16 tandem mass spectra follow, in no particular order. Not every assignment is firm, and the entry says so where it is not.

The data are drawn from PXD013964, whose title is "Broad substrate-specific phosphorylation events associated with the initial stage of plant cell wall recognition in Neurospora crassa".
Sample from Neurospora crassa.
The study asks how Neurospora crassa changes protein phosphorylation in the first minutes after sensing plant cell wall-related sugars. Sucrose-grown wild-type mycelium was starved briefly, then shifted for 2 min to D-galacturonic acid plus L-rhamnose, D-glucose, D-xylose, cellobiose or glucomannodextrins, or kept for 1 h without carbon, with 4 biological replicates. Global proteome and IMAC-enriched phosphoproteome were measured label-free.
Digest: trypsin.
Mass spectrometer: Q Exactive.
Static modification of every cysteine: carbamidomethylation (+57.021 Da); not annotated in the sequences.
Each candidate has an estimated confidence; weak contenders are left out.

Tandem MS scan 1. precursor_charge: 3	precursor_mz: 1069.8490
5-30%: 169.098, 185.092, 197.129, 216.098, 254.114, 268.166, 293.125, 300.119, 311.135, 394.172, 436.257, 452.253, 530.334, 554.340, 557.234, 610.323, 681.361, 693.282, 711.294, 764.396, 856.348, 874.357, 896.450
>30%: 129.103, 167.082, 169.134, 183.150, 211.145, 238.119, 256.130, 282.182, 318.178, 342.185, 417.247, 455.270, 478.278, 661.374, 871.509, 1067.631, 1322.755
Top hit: ESTSS[Phospho]PSAYPGSSPLAATNPSAPVPIMLVGNK
Est. probability: 0.25
Also possible: ESTSSPS[Phospho]AYPGSSPLAATNPSAPVPIMLVGNK 0.10; ESTSSPSAYPGSS[Phospho]PLAATNPSAPVPIMLVGNK 0.10
Measured neutral mass: 3206.525 Da
Annotation for the leading candidate: 318.178 [y3], 417.247 [y4], 530.334 [y5], 661.374 [y6], 871.509 [y8], 436.257 [y8++], 1067.631 [y10], 1322.755 [y13], 129.103 [y1-H2O], 300.119 [b3-H2O], 238.119 [internal PSA-H2O], 256.130 [internal PSA], 268.166 [internal APV], 282.182 [internal PLA], 342.185 [internal PIM], 452.253 [internal PSAPV], 455.270 [internal PIML], 554.340 [internal PIMLV]

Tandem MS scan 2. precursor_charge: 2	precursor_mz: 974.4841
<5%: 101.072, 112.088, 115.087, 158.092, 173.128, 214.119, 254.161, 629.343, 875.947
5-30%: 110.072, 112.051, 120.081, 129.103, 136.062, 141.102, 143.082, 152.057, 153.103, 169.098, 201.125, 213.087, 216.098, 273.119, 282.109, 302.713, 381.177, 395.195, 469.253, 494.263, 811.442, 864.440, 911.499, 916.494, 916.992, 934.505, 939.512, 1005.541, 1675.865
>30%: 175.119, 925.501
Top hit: SLTGNRLS[Phospho]QPSPIQVDR
Est. probability: 0.85
Calculated monoisotopic mass: 1946.9575 Da | Precursor error: -2.0 ppm | Matched intensity: 51% | Organism: Neurospora crassa | Measured neutral mass: 1946.954 Da | Order not fixed by the main ion series: S1-L2, T3-R6, L7-Q9, P10-D16
Annotation: 175.119 [y1], 911.499 [y8], 201.125 [b2], 629.343 [b6], 158.092 [y1-NH3], 273.119 [y2-NH3], 811.442 [b8-H3PO4], 939.512 [b9-H3PO4], 1675.865 [b16-H3PO4], 173.128 [a2], 925.501 [precursor-H3PO4++], 101.072 [imm. Q], 112.088 [imm. R-NH3]

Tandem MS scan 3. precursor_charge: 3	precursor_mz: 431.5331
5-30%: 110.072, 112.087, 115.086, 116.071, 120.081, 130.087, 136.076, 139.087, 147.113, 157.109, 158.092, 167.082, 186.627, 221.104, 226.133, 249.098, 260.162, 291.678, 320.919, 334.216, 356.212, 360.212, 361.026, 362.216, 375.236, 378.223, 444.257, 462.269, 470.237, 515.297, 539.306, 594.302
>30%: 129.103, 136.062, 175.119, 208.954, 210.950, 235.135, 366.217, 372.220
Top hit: RRSS[Phospho]LAS[Phospho]LSR
Est. probability: 0.45
Also possible: RRS[Phospho]SLAS[Phospho]LSR 0.40; RRSS[Phospho]LASLS[Phospho]R 0.05; RRS[Phospho]SLASLS[Phospho]R 0.05
Organism: Neurospora crassa | Measured neutral mass: 1291.577 Da
Annotation for the leading candidate: 175.119 [y1], 375.236 [y3], 157.109 [b2++], 158.092 [y1-NH3], 444.257 [y4-H3PO4], 515.297 [y5-H3PO4], 235.135 [b4-H3PO4++], 291.678 [b5-H3PO4++], 112.087 [imm. R-NH3]

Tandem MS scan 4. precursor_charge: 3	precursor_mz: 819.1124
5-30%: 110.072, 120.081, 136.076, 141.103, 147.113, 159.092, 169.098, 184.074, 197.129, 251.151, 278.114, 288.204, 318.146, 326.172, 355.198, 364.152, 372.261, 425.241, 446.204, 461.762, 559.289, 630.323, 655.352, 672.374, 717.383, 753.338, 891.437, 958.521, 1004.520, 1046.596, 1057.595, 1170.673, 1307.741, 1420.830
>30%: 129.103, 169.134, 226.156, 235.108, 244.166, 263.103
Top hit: DFTPAYNLLIHLVLQSEEPKK
Est. probability: 0.98
Calculated monoisotopic mass: 2454.3159 Da | Precursor error: -0.2 ppm | Matched intensity: 68% | Organism: Neurospora crassa | Measured neutral mass: 2454.315 Da | Order not fixed by the main ion series: D1-F2, P4-L9, L14-Q15, S16-E17, P19-K20
Annotation: 147.113 [y1], 372.261 [y3], 251.151 [y4++], 717.383 [y6], 958.521 [y8], 1057.595 [y9], 1170.673 [y10], 1307.741 [y11], 1420.830 [y12], 1046.596 [y18++], 263.103 [b2], 364.152 [b3], 129.103 [y1-H2O], 235.108 [a2], 141.103 [internal PA-CO], 169.098 [internal PA], 226.156 [internal PK], 278.114 [internal YN], 355.198 [internal EPK], 446.204 [internal PAYN], 559.289 [internal PAYNL], 672.374 [internal PAYNLL], 110.072 [imm. H], 120.081 [imm. F], 136.076 [imm. Y]

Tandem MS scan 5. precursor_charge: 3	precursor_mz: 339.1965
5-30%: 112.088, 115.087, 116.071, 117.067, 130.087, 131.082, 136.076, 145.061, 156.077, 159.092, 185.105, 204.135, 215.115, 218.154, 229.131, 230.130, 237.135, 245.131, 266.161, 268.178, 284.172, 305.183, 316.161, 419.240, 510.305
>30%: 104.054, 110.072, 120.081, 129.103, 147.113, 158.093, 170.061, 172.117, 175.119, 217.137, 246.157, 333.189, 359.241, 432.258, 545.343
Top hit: TGIKDPVTGK
Est. probability: 0.90
Calculated monoisotopic mass: 1014.5710 Da | Precursor error: -3.2 ppm | Matched intensity: 21% | Organism: Neurospora crassa | Measured neutral mass: 1014.568 Da | Order not fixed by the main ion series: T1-V7
Annotation: 147.113 [y1], 204.135 [y2], 305.183 [y3], 129.103 [y1-H2O], 130.087 [y1-NH3], 131.082 [a2], 333.189 [precursor-H2O+++]

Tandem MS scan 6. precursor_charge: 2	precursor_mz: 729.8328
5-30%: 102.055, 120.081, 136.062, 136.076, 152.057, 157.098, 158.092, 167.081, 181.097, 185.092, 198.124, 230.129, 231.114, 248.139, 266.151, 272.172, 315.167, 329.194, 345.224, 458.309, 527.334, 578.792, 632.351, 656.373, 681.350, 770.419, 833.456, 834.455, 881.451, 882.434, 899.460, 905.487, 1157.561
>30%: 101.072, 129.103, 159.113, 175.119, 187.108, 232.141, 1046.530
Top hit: SVQFENES[Phospho]LLGR
Est. probability: 0.99
Calculated monoisotopic mass: 1457.6552 Da | Precursor error: -2.8 ppm | Matched intensity: 57% | Organism: Neurospora crassa | Measured neutral mass: 1457.651 Da | Order not fixed by the main ion series: S1-V2, F4-S8
Annotation: 175.119 [y1], 232.141 [y2], 345.224 [y3], 458.309 [y4], 187.108 [b2], 315.167 [b3], 158.092 [y1-NH3], 527.334 [y5-H3PO4], 656.373 [y6-H3PO4], 770.419 [y7-H3PO4], 899.460 [y8-H3PO4], 1046.530 [y9-H3PO4], 159.113 [a2], 101.072 [imm. Q], 102.055 [imm. E], 120.081 [imm. F]

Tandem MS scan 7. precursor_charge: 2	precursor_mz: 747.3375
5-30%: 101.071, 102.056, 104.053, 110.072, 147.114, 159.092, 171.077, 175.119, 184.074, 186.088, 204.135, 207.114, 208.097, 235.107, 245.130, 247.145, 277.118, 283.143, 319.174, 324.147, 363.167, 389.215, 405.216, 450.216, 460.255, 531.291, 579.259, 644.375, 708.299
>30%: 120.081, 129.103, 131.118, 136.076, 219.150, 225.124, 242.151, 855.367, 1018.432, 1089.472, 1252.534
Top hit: LQYAYFEEMSGR
Est. probability: 0.99
Calculated monoisotopic mass: 1492.6657 Da | Precursor error: -3.5 ppm | Matched intensity: 64% | Organism: Neurospora crassa | Measured neutral mass: 1492.660 Da | Order not fixed by the main ion series: L1-Q2, S10-G11
Annotation: 175.119 [y1], 319.174 [y3], 450.216 [y4], 579.259 [y5], 708.299 [y6], 855.367 [y7], 1018.432 [y8], 1089.472 [y9], 1252.534 [y10], 242.151 [b2], 405.216 [b3], 225.124 [b2-NH3], 207.114 [internal YA-CO], 235.107 [internal YA], 277.118 [internal FE], 363.167 [internal QYA], 101.071 [imm. Q], 102.056 [imm. E], 104.053 [imm. M], 120.081 [imm. F], 136.076 [imm. Y]

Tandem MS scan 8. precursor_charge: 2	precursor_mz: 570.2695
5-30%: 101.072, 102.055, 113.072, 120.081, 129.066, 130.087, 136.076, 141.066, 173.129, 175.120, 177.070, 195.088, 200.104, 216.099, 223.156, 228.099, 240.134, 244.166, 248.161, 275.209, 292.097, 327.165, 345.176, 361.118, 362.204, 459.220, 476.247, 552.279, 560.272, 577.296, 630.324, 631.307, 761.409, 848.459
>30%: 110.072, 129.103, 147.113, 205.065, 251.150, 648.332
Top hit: M[Oxidation]GSSIATNNTK
Est. probability: 0.99
Calculated monoisotopic mass: 1138.5288 Da | Precursor error: -3.8 ppm | Matched intensity: 58% | Organism: Neurospora crassa | Measured neutral mass: 1138.524 Da | Order not fixed by the main ion series: M1-G2, S4-I5
Annotation: 147.113 [y1], 248.161 [y2], 362.204 [y3], 476.247 [y4], 577.296 [y5], 648.332 [y6], 205.065 [b2], 292.097 [b3], 129.103 [y1-H2O], 130.087 [y1-NH3], 345.176 [y3-NH3], 459.220 [y4-NH3], 560.272 [y5-NH3], 630.324 [y6-H2O], 631.307 [y6-NH3], 141.066 [b2-CH4SO], 228.099 [b3-CH4SO], 361.118 [b4-H2O], 177.070 [a2], 216.099 [internal TN]

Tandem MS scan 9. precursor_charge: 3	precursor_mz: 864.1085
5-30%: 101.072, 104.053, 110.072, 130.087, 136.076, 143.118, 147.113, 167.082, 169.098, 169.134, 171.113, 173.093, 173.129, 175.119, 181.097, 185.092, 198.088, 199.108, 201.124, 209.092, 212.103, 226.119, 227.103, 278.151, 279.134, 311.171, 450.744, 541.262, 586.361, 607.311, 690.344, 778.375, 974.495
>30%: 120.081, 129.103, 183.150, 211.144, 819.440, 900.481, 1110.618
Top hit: GLQS[Phospho]PPESPVPTPLPLPLSQDNVK
Est. probability: 0.60
Also possible: GLQSPPES[Phospho]PVPTPLPLPLSQDNVK 0.20; GLQSPPESPVPT[Phospho]PLPLPLSQDNVK 0.05
Organism: Neurospora crassa | Measured neutral mass: 2589.304 Da
Annotation for the leading candidate: 147.113 [y1], 690.344 [y6], 900.481 [y8], 450.744 [y8++], 1110.618 [y10], 171.113 [b2], 129.103 [y1-H2O], 130.087 [y1-NH3], 778.375 [b8-H3PO4], 974.495 [b10-H3PO4], 143.118 [a2], 541.262 [internal PLSQD], 607.311 [internal PPESPV], 101.072 [imm. Q]

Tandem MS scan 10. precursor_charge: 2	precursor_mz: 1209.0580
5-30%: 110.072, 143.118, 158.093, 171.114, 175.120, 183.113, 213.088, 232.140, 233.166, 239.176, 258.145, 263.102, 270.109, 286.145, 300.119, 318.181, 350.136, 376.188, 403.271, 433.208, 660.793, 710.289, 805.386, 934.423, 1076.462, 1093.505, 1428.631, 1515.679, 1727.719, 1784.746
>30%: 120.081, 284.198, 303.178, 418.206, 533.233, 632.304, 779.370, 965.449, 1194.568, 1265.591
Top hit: LGLFDSGPDSYATQWFVDDAGR
Est. probability: 0.99
Calculated monoisotopic mass: 2416.0972 Da | Precursor error: +1.8 ppm | Matched intensity: 85% | Organism: Neurospora crassa | Measured neutral mass: 2416.101 Da | Order not fixed by the main ion series: L1-G2, F4-D9
Annotation: 175.120 [y1], 232.140 [y2], 303.178 [y3], 418.206 [y4], 533.233 [y5], 632.304 [y6], 779.370 [y7], 965.449 [y8], 1093.505 [y9], 1194.568 [y10], 1265.591 [y11], 1428.631 [y12], 1515.679 [y13], 171.114 [b2], 284.198 [b3], 158.093 [y1-NH3], 1076.462 [y9-NH3], 143.118 [a2], 213.088 [internal PD], 263.102 [internal FD], 270.109 [internal GPD], 300.119 [internal PDS], 318.181 [internal GLF], 350.136 [internal FDS], 376.188 [internal LFD], 433.208 [internal GLFD], 120.081 [imm. F]

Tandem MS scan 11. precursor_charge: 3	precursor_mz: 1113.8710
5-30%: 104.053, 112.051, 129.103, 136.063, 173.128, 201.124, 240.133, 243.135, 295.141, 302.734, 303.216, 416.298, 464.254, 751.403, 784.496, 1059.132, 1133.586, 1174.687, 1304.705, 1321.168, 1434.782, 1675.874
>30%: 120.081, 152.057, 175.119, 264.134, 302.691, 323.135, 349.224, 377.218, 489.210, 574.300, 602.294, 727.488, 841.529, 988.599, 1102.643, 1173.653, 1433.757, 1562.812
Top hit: [Gln->pyro-Glu]-QNPPS[Phospho]LSSTVTTGMSLIEEMANFGGPTLLKR
Est. probability: 0.40
Also possible: [Gln->pyro-Glu]-QNPPSLSS[Phospho]TVTTGMSLIEEMANFGGPTLLKR 0.25; [Gln->pyro-Glu]-QNPPSLSST[Phospho]VTTGMSLIEEMANFGGPTLLKR 0.15; [Gln->pyro-Glu]-QNPPSLS[Phospho]STVTTGMSLIEEMANFGGPTLLKR 0.15
Organism: Neurospora crassa | Measured neutral mass: 3338.591 Da
Annotation for the leading candidate: 175.119 [y1], 303.216 [y2], 416.298 [y3], 727.488 [y6], 784.496 [y7], 841.529 [y8], 988.599 [y9], 1102.643 [y10], 1173.653 [y11], 1304.705 [y12], 1433.757 [y13], 1562.812 [y14], 1675.874 [y15], 1133.586 [y21++], 323.135 [b3], 489.210 [b5-H3PO4], 602.294 [b6-H3PO4], 295.141 [a3], 173.128 [internal LS-CO], 201.124 [internal LS], 243.135 [internal IE], 104.053 [imm. M], 120.081 [imm. F]

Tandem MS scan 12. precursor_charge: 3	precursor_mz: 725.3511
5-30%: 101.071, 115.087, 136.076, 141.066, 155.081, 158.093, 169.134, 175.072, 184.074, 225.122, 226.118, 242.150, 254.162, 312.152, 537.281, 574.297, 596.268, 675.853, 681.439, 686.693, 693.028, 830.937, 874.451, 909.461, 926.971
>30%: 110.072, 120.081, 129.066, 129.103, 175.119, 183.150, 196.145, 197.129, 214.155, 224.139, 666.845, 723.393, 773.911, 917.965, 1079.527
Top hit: QLSSNTLPRPASFS[Phospho]ASAFGR
Est. probability: 0.70
Also possible: QLSSNTLPRPAS[Phospho]FSASAFGR 0.15; QLSSNTLPRPASFSAS[Phospho]AFGR 0.05
Organism: Neurospora crassa | Measured neutral mass: 2173.031 Da
Annotation for the leading candidate: 175.119 [y1], 537.281 [y5], 242.150 [b2], 158.093 [y1-NH3], 1079.527 [y11-H3PO4], 666.845 [y13-H3PO4++], 723.393 [y14-H3PO4++], 773.911 [y15-H3PO4++], 830.937 [y16-H3PO4++], 874.451 [y17-H3PO4++], 917.965 [y18-H3PO4++], 224.139 [b2-H2O], 225.122 [b2-NH3], 312.152 [b3-NH3], 101.071 [a1], 214.155 [a2], 175.072 [internal SS], 254.162 [internal PR], 120.081 [imm. F]

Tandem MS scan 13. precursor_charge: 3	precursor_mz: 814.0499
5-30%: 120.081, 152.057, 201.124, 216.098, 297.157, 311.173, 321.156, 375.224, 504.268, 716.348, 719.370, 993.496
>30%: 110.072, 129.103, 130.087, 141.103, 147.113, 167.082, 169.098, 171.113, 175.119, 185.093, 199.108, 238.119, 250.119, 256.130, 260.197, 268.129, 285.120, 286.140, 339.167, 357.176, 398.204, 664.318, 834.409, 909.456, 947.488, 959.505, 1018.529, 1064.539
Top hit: TPSAPAPAQHNELS[Phospho]PSATVEDLK
Est. probability: 0.90
Calculated monoisotopic mass: 2439.1319 Da | Precursor error: -1.6 ppm | Matched intensity: 67% | Organism: Neurospora crassa | Measured neutral mass: 2439.128 Da | Order not fixed by the main ion series: T1-P2, P5-S14, P15-V19
Annotation: 147.113 [y1], 260.197 [y2], 375.224 [y3], 504.268 [y4], 959.505 [y9], 199.108 [b2], 286.140 [b3], 357.176 [b4], 129.103 [y1-H2O], 130.087 [y1-NH3], 909.456 [y17-H3PO4++], 993.496 [y19-H3PO4++], 268.129 [b3-H2O], 339.167 [b4-H2O], 171.113 [a2], 141.103 [internal AP-CO], 167.082 [internal PS-H2O], 169.098 [internal AP], 185.093 [internal PS], 201.124 [internal TV], 238.119 [internal PSA-H2O], 256.130 [internal PSA], 297.157 [internal PAQ], 110.072 [imm. H]

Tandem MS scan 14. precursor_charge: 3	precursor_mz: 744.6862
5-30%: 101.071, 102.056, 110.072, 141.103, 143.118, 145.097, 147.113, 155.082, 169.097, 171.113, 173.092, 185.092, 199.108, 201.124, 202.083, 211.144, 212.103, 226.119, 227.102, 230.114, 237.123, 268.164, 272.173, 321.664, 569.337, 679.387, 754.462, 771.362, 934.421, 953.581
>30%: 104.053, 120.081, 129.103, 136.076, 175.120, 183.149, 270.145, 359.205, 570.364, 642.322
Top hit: SS[Phospho]IVSITTVTQTYEPADSPR
Est. probability: 0.20
Also possible: S[Phospho]SIVSITTVTQTYEPADSPR 0.20; SSIVS[Phospho]ITTVTQTYEPADSPR 0.15; SSIVSITTVT[Phospho]QTYEPADSPR 0.10
Measured neutral mass: 2231.037 Da
Annotation for the leading candidate: 175.120 [y1], 272.173 [y2], 359.205 [y3], 642.322 [y6], 321.664 [y6++], 771.362 [y7], 934.421 [y8], 270.145 [b3-H3PO4], 569.337 [b6-H3PO4], 101.071 [imm. Q], 102.056 [imm. E], 136.076 [imm. Y]

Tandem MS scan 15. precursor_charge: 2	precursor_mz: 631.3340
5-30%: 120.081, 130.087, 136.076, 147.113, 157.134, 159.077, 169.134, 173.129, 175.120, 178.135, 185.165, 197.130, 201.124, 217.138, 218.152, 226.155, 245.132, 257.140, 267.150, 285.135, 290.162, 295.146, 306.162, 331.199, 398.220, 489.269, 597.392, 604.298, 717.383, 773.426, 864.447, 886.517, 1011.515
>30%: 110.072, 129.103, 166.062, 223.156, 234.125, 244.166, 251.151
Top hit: LMMLAQTGQLR
Est. probability: 0.75
Measured neutral mass: 1260.653 Da
Annotation: 175.120 [y1], 773.426 [y7], 886.517 [y8], 245.132 [b2], 217.138 [a2]

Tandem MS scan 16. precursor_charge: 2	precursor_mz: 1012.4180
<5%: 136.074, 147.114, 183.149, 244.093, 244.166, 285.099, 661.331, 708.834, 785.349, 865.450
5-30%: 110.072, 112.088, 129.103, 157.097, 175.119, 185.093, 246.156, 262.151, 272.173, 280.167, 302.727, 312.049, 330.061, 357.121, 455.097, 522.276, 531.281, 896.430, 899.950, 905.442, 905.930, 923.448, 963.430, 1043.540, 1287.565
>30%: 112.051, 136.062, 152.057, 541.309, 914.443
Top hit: SPINGSGGDGGYRS[Phospho]PS[Phospho]LSR
Est. probability: 0.35
Also possible: S[Phospho]PINGSGGDGGYRSPS[Phospho]LSR 0.25; S[Phospho]PINGSGGDGGYRS[Phospho]PSLSR 0.10; SPINGS[Phospho]GGDGGYRSPS[Phospho]LSR 0.10
Measured neutral mass: 2022.821 Da
Annotation for the leading candidate: 175.119 [y1], 262.151 [y2], 185.093 [b2], 785.349 [b9], 541.309 [y5-H3PO4], 280.167 [b3-H2O], 1287.565 [b14-H3PO4], 157.097 [a2], 963.430 [precursor-H3PO4++], 112.088 [imm. R-NH3], 136.074 [imm. Y]